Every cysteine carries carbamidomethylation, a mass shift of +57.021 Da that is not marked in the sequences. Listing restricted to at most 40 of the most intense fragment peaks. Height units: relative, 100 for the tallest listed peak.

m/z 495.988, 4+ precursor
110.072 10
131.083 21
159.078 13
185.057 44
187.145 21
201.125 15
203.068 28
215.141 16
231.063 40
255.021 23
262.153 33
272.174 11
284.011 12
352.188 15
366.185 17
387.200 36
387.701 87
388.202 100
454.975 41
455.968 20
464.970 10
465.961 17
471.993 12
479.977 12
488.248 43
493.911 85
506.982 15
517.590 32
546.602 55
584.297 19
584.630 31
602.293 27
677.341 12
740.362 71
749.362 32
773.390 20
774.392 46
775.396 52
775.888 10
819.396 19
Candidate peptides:
  DDLSAPGREPGHFNPESR - fairly confident
PTMs: none | Elemental formula: C83H125N27O30 | Calculated mass: 1979.9086 Da | Backbone bonds with an ion: 8 of 17 | Measured neutral mass: 1979.923 Da | Order taken from the database: P6-H12, P15-E16, S17-R18
Fragment assignments: 493.911 y13+++, 740.362 y13++, 546.602 y15+++, 488.248 y4, 231.063 b2, 262.153 y2, 517.590 y14+++, 749.362 y6, 584.630 y16+++ M+1, 203.068 a2, 602.293 y5, 131.083 internal SA-CO, 584.297 y16+++, 819.396 y15++, 201.125 internal LS, 159.078 internal SA, 110.072 immonium H, 775.888 y14++

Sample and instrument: The biological material was derived from Homo sapiens. Acquired with HCD fragmentation.